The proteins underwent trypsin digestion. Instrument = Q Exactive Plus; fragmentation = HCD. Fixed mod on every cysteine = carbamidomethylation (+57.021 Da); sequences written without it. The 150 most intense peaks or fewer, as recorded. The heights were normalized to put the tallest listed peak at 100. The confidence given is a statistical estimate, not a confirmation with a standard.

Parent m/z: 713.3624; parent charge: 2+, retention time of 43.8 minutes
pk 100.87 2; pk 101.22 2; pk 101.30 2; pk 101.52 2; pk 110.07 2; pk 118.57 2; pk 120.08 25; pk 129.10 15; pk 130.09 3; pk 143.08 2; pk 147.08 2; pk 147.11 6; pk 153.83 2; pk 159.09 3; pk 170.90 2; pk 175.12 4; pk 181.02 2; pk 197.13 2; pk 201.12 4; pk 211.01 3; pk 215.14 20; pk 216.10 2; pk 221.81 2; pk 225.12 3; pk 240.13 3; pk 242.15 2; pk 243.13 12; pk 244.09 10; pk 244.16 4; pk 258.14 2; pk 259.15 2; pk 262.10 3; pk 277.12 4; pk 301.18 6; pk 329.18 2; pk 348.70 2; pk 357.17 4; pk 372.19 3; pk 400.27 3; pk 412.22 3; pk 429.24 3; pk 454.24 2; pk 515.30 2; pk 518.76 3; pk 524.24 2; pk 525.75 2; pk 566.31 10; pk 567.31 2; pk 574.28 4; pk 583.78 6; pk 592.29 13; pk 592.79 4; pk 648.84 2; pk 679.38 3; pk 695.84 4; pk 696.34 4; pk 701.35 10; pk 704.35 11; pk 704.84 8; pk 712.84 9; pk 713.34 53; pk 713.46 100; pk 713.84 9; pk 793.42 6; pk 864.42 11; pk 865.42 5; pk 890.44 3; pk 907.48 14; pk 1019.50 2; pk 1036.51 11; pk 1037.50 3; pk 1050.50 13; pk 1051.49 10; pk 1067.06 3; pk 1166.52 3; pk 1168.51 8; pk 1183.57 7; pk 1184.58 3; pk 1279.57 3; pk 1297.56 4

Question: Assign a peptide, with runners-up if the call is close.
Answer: ELFENNIHQGPK
Posterior probability: 0.99

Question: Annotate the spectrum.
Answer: [(147.11, "y_1"), (244.16, "y_2"), (301.18, "y_3"), (429.24, "y_4"), (566.31, "y_5"), (679.38, "y_6"), (793.42, "y_7"), (907.48, "y_8"), (454.24, "y_8²⁺"), (1036.51, "y_9"), (518.76, "y_9²⁺"), (1183.57, "y_10"), (592.29, "y_10²⁺"), (648.84, "y_11²⁺"), (243.13, "b_2"), (129.10, "y_1-H2O"), (130.09, "y_1-NH3"), (412.22, "y_4-NH3"), (890.44, "y_8-NH3"), (1019.50, "y_9-NH3"), (583.78, "y_10-NH3²⁺"), (225.12, "b_2-H2O"), (372.19, "b_3-H2O"), (215.14, "a_2"), (704.35, "p-H2O²⁺"), (704.84, "p-NH3²⁺"), (216.10, "int EN-CO"), (244.09, "int EN"), (277.12, "int FE"), (110.07, "imm(H)"), (120.08, "imm(F)"), (567.31, "y_5+i"), (592.79, "y_10²⁺+i"), (1037.50, "y_9+i")]